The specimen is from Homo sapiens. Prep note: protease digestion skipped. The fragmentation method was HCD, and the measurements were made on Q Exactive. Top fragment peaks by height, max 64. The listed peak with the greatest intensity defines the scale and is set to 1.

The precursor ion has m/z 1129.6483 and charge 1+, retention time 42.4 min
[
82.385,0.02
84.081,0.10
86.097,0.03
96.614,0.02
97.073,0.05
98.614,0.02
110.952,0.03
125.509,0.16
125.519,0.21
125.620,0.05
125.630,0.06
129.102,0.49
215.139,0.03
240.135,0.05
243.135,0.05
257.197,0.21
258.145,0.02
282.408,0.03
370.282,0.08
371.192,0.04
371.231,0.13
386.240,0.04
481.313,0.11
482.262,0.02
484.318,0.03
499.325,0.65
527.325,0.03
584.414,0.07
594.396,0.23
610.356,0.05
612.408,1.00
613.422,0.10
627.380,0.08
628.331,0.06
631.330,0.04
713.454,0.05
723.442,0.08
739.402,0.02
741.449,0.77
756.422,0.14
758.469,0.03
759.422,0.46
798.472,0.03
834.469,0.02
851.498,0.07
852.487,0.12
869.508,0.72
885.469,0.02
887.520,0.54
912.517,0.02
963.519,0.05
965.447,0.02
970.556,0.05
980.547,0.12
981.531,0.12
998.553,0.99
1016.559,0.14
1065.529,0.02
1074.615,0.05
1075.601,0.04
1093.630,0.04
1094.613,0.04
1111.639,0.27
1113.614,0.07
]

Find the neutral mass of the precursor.
With 1.00728 as the proton mass, (m/z − 1.00728) × 1 = 1128.641 Da.

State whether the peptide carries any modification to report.
No, there is none to report.

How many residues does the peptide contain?
Residue count: 9.

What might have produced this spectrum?
LEKKIEQEL
Chance of being right: 0.99
Other candidates: none close

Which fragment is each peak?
{"631.330": "y5", "759.422": "y6", "887.520": "y7", "1016.559": "y8", "243.135": "b2", "371.231": "b3", "499.325": "b4", "612.408": "b5", "741.449": "b6", "869.508": "b7", "998.553": "b8", "371.192": "y3-H2O", "481.313": "b4-H2O", "594.396": "b5-H2O", "723.442": "b6-H2O", "851.498": "b7-H2O", "852.487": "b7-NH3", "980.547": "b8-H2O", "981.531": "b8-NH3", "215.139": "a2", "584.414": "a5", "713.454": "a6", "970.556": "a8", "1111.639": "precursor-H2O", "240.135": "int. EK-H2O", "257.197": "int. KK", "258.145": "int. EK", "370.282": "int. KKI", "386.240": "int. EKK", "84.081": "imm. K-NH3", "86.097": "imm. L/I"}

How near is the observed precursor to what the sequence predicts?
Taking 1129.6463 as the calculated m/z, the error equals +1.8 ppm.

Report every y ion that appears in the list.
y5, y6, y7 and y8.

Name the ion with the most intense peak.
Identity of m/z 612.408: b5 - the first 5 residues (LEKKI), charge 1+.

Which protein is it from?
Charged multivesicular body protein 4b (CHMP4B, Q9H444), residues 43 to 51.